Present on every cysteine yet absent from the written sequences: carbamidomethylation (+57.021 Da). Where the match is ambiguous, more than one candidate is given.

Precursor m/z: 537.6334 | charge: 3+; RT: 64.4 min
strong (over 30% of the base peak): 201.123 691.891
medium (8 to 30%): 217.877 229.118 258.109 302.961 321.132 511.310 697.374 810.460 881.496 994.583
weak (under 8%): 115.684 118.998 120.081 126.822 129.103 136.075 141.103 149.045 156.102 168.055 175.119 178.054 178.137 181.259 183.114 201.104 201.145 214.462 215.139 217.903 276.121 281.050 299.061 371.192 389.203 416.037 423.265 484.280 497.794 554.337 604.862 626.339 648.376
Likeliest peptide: DISSTLIALADKHAR (0.99)
PTMs: none | Molecular formula: C69H119N21O23 | Bond coverage: 11 of 14 | Protein match: Isoform 3 of Metastasis-associated protein MTA1 (MTA1, Q13330-3) | Species: Homo sapiens | Measured neutral mass: 1609.878 Da
Matched peaks:
ion	m/z
y1+	175.12
y4+	511.31
y5+	626.34
y6+	697.37
y7+	810.46
y8+	881.50
y9+	994.58
y9++	497.79
y10++	554.34
y11++	604.86
y12++	648.38
y13++	691.89
b2+	229.12
a2+	201.12
internal TL	215.14
internal SST-H2O	258.11
internal SST	276.12
internal ALAD	371.19
internal ISST	389.20

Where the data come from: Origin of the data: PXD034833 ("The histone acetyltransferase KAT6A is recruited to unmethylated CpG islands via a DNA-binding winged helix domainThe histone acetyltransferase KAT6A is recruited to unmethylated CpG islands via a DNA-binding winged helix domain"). Material from Homo sapiens was analysed. Sample conditions: strain: HEK293; material: cells; extract: FLAG immunoprecipitation. Proteins were proteolysed with trypsin. Instrument used: Q Exactive HF. Fragmentation used: HCD.